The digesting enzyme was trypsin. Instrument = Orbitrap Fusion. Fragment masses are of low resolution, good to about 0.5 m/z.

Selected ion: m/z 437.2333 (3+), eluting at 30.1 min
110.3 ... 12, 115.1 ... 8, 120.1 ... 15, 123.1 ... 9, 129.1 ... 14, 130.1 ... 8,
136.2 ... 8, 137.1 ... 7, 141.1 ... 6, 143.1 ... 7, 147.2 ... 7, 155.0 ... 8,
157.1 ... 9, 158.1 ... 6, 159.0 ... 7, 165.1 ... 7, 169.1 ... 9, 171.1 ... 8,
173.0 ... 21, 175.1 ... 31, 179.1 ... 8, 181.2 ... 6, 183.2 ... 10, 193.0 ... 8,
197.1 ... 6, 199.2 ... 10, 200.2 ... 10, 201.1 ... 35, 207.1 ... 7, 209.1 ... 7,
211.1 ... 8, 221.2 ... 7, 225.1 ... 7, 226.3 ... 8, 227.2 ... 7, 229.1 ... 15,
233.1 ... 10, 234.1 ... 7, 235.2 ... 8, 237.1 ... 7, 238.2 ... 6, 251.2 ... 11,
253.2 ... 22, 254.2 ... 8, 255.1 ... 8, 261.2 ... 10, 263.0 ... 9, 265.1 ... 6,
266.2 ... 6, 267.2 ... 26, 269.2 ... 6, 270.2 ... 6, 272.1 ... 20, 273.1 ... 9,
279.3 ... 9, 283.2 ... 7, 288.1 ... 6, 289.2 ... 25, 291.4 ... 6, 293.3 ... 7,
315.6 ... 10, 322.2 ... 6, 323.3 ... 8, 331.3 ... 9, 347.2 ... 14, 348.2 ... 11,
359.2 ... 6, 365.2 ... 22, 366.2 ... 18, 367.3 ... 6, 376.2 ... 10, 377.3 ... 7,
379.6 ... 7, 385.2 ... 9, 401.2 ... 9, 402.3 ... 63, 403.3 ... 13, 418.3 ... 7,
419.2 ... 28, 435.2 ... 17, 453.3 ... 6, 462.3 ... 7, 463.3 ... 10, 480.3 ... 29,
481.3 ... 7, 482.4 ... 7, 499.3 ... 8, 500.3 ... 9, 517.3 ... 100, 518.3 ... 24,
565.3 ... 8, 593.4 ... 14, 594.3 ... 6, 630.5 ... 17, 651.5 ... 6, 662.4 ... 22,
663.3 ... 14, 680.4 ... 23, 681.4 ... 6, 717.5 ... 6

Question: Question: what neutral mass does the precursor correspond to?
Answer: It comes to 1308.678 Da, via (m/z − 1.00728) × 3.

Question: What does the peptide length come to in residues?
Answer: Peptide length = 11 residues.

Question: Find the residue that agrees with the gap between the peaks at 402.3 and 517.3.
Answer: The spacing comes out at 115.0. That corresponds to aspartate (D), residue mass 115.0.

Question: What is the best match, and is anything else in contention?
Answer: NLHDLSIDLNR
Assignment confidence: firm

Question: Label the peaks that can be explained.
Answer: 175.1 y1; 289.2 y2; 402.3 y3; 517.3 y4; 630.5 y5; 717.5 y6; 359.2 y6(2+); 365.2 b3; 183.2 b3(2+); 480.3 b4; 593.4 b5; 680.4 b6; 157.1 y1-18; 385.2 y3-17; 499.3 y4-18; 500.3 y4-17; 211.1 b2-17; 347.2 b3-18; 462.3 b4-18; 662.4 b6-18; 110.3 imm. H; 403.3 y3+i; 481.3 b4+i; 518.3 y4+i; 594.3 b5+i; 681.4 b6+i

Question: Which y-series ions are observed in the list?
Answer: y1, y2, y3, y4, y5 and y6.

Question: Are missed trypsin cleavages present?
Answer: No.

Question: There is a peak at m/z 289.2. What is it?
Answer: The peak at m/z 289.2 belongs to y2, i.e. the last 2 residues (NR), charge 1+.